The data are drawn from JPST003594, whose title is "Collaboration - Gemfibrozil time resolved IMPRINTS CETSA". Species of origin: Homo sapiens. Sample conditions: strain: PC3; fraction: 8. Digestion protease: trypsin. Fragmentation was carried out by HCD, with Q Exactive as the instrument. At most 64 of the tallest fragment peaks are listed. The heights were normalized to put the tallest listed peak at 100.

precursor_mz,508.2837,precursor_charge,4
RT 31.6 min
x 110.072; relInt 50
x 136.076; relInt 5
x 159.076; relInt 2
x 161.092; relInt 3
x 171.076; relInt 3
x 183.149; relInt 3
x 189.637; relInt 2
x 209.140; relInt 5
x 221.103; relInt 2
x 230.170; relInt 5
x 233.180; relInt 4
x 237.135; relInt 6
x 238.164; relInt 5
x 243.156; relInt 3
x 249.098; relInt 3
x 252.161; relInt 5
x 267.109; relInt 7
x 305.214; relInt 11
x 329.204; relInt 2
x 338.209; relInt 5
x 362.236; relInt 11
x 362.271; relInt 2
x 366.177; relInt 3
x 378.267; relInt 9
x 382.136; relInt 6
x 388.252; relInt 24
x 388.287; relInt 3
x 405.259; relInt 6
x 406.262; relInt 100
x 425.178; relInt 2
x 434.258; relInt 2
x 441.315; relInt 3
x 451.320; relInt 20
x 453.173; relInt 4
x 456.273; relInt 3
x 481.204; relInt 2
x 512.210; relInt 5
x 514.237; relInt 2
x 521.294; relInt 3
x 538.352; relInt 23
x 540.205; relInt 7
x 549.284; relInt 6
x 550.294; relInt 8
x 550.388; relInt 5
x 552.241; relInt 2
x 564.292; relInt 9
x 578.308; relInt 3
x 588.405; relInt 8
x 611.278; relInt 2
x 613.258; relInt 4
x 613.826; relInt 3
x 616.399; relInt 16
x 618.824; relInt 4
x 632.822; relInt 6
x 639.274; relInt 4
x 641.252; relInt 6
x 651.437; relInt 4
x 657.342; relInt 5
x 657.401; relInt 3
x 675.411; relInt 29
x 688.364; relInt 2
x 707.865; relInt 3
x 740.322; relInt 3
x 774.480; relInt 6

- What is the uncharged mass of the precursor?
  With 1.00728 as the proton mass, (m/z − 1.00728) × 4 = 2029.106 Da.

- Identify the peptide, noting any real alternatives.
  [+304.2071]-TPLTSADEHVHSK[+304.2071], 0.99

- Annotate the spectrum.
  110.072 imm. H, 159.076 int. SA, 209.140 int. HV-28, 237.135 int. HV, 249.098 int. EH-18, 267.109 int. EH, 305.214 intact tag, 329.204 y3-18^2+, 338.209 y3^2+, 366.177 int. EHV, 378.267 a1, 382.136 int. DEH, 406.262 b1, 451.320 y1, 453.173 int. ADEH, 456.273 y5^2+, 481.204 int. DEHV, 538.352 y2, 578.308 y7^2+, 588.405 a3, 613.826 y8^2+, 616.399 b3, 657.342 y9^2+, 657.401 y3-18, 675.411 y3, 707.865 y10^2+, 774.480 y4

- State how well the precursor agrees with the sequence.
  Computed m/z 508.2845, giving -1.6 ppm error.

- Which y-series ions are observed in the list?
  y1, y2, y3, y4, y5, y7, y8, y9 and y10.